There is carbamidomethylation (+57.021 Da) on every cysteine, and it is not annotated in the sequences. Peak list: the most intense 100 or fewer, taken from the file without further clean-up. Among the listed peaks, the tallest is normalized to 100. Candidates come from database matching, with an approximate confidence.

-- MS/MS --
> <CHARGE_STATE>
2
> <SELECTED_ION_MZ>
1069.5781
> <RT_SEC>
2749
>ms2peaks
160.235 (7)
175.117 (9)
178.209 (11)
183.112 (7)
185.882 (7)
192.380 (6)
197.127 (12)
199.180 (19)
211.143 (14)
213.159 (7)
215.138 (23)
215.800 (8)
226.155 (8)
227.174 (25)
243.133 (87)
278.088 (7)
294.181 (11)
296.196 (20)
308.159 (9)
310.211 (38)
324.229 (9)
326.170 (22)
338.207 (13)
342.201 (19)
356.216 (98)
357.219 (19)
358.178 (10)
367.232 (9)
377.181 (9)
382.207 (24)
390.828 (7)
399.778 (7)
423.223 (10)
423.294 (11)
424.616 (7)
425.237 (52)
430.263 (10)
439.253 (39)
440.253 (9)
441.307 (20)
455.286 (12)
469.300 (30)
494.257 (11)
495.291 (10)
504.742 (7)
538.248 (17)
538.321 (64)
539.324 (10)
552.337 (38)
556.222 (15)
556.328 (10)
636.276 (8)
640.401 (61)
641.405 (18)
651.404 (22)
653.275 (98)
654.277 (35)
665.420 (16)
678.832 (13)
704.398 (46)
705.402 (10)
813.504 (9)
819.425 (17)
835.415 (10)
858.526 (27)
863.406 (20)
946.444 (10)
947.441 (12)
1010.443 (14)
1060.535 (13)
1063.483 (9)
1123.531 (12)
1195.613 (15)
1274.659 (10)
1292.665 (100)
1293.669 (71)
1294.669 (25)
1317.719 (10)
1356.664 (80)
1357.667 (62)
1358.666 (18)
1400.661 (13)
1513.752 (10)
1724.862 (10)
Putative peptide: IELILTVPPVEDDPIM[Oxidation]ISK
Posterior probability: 0.90
Molecular formula: C97H164N20O31S
Theoretical neutral mass: 2137.1592 Da
Precursor mass error: -8.2 ppm
Bond coverage: 7 of 18
Protein's organism: Flavobacterium johnsoniae
Explained peaks: 215.138 (a2) | 243.133 (b2) | 294.181 (int VPP) | 308.159 (int PVE-H2O) | 326.170 (int PVE) | 338.207 (b3-H2O) | 356.216 (b3) | 357.219 (b3 iso1) | 358.178 (int PIM[Oxidation]) | 423.223 (int PPVE) | 430.263 (y4-CH4SO) | 441.307 (a4) | 469.300 (b4) | 494.257 (y4) | 538.248 (int PPVED) | 556.222 (int PVEDD) | 640.401 (y6-CH4SO) | 641.405 (y6-CH4SO iso1) | 653.275 (int PPVEDD) | 654.277 (int PPVEDD iso1) | 665.420 (b6-H2O) | 678.832 (y12^2) | 704.398 (y6) | 705.402 (y6 iso1) | 819.425 (y7) | 1195.613 (y11-CH4SO) | 1292.665 (y12-CH4SO) | 1293.669 (y12-CH4SO iso1) | 1294.669 (y12-CH4SO iso2) | 1356.664 (y12) | 1357.667 (y12 iso1) | 1358.666 (y12 iso2)

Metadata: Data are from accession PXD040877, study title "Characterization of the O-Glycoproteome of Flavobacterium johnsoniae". Material from Flavobacterium johnsoniae UW101 was analysed. Sample details: strain: UW101; material: soluble fraction; extract: SDS-PAGE gel bands, trypsin digest. Enzyme used for proteolysis: trypsin. For these measurements the instrument was Orbitrap Fusion Lumos.